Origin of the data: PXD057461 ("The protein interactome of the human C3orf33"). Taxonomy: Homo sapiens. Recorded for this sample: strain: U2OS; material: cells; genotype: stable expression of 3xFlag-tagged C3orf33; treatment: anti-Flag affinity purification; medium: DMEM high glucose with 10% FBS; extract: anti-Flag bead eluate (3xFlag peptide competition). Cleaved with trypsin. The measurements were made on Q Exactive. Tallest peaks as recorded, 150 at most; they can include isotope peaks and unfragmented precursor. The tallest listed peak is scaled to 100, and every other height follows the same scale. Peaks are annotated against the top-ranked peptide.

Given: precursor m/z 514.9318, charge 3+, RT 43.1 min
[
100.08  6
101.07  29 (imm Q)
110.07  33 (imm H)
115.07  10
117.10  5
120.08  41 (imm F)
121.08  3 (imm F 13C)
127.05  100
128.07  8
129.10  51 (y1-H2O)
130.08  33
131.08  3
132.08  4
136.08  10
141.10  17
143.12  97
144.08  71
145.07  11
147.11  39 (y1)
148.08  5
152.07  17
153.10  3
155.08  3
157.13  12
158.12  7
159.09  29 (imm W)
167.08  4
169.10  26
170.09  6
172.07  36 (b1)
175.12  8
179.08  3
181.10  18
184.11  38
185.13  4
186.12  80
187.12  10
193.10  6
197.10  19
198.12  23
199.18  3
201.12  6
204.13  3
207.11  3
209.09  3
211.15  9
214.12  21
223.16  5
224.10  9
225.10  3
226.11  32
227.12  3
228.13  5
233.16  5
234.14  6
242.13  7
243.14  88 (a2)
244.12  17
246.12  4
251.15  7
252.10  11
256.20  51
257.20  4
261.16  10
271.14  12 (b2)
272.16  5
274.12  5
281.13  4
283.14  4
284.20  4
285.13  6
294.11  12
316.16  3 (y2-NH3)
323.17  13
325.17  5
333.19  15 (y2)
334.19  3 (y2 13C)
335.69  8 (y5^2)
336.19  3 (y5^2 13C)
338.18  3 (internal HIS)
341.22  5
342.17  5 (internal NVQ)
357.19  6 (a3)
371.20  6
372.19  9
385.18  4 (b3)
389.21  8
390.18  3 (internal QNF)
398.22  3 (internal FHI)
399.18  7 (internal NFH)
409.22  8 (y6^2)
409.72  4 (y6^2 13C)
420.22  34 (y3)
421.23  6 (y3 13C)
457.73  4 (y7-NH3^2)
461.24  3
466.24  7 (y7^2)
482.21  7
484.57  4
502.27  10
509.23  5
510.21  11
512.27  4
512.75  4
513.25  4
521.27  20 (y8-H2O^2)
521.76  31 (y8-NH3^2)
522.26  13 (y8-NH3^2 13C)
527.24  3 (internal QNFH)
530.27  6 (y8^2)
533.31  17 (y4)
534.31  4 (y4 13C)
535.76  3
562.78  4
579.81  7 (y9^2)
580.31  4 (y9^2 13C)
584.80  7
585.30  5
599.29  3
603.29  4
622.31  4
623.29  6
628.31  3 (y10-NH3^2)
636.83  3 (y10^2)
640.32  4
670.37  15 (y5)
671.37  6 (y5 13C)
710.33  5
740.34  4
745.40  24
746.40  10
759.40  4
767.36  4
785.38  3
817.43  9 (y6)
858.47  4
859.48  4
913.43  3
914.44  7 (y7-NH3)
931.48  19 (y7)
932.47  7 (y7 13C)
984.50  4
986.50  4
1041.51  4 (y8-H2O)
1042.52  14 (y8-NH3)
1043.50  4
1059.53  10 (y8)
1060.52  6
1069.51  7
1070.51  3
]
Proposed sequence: (cam)-NVNVQNFHISWK (prob. 0.85) / something unlisted (prob. 0.15)
Modifications: carbamidomethylation on the N-terminus
Molecular formula: C70H103N21O19
Calculated mass: 1541.7739 Da
Precursor mass error: -0.2 ppm
From protein: Alpha-actinin-4 (ACTN4, O43707)
Taxon: Homo sapiens
Residues the ladder does not order: none